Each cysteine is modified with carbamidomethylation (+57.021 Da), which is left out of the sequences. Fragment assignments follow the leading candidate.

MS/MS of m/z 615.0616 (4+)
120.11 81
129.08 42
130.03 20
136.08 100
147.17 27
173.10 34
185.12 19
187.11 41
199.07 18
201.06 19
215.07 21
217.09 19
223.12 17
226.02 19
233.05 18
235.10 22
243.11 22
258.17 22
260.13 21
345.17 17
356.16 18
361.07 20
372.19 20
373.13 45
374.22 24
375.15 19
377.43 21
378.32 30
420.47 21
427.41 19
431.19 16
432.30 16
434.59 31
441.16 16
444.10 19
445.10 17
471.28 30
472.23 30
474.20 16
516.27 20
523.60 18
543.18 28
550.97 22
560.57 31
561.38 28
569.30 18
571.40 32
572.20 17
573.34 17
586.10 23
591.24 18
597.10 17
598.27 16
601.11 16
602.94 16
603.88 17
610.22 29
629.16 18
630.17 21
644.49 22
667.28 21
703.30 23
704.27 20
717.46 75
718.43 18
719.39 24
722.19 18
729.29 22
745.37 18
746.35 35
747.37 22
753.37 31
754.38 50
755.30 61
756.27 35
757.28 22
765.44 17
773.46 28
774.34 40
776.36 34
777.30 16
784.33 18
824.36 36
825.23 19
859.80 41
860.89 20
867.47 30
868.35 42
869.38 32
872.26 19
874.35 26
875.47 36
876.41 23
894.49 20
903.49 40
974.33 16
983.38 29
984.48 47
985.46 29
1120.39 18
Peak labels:
- 120.11: immonium F
- 129.08: y1-H2O
- 136.08: immonium Y
- 147.17: y1
- 215.07: a2
- 243.11: b2
- 258.17: y2-NH3
- 372.19: b3-H2O
- 471.28: b4-H2O
- 543.18: y4
- 610.22: y10^2
- 717.46: y12^2
- 755.30: y6
- 756.27: y6 iso1
- 774.34: y13^2
- 824.36: y14^2
- 859.80: y15^2
- 868.35: y7
- 903.49: y16^2
- 983.38: y8
- 1120.39: y9
Candidates:
1. QNFVYSATLTLVHDLPDHMQK (prob. 99%)
Modifications: none | Calculated monoisotopic mass: 2456.2158 Da | Precursor error: +0.6 ppm | Intensity explained: 32% | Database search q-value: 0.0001 | Protein match: ATP-dependent RNA helicase (cg9143, Q6NQY9) | Position in protein: 456-476 | Taxon: Drosophila melanogaster | Order not fixed by the main ion series: Q1-N2, F3-Y5, T10-L11, P16-D17, H18-Q20

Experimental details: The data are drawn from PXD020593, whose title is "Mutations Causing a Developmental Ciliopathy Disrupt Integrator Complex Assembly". The study covers Drosophila melanogaster and Homo sapiens. The study identifies INTS13 germline variants in families with an oral-facial-digital ciliopathy and tests how they affect Integrator complex assembly. These runs are affinity pull-downs from nuclear extracts of S2 cells expressing tagged wild-type INTS13, the two patient-derived INTS13 variants, or INTS15, compared with control pull-downs, to identify co-purifying Integrator subunits. Proteolysis: trypsin. The spectra were recorded on Orbitrap Fusion. The fragment scans are low resolution (about ±0.5 m/z).